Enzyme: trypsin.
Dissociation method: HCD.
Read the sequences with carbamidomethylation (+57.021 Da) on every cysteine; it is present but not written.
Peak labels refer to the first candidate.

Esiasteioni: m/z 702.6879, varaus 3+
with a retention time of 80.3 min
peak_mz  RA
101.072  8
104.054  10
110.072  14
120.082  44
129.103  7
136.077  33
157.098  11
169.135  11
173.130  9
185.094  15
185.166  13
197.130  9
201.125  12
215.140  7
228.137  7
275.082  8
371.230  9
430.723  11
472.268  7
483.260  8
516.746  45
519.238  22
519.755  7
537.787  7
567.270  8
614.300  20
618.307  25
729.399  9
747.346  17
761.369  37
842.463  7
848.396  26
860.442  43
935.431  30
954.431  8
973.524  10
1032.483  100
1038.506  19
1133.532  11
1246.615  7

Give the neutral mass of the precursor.
Taking the proton mass 1.00728 off the m/z and then multiplying by 3 gives 2105.042 Da.

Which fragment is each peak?
mz,ion
519.238,y4
618.307,y5 +V
747.346,y6 +E
848.396,y7 +T
935.431,y8 +S
1032.483,y9 +P
516.746,y9++
1133.532,y10 +T
567.270,y10++
1246.615,y11 +L
614.300,b6
761.369,b7 +F
860.442,b8 +V
973.524,b9 +L
157.098,int. PS-CO
185.094,int. PS
197.130,int. LT-H2O
215.140,int. LT
483.260,int. PSVAQ
101.072,immonium Q
104.054,immonium M
120.082,immonium F

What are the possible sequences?
MPSVAQFVLTPSTEVCSPR, probability 0.99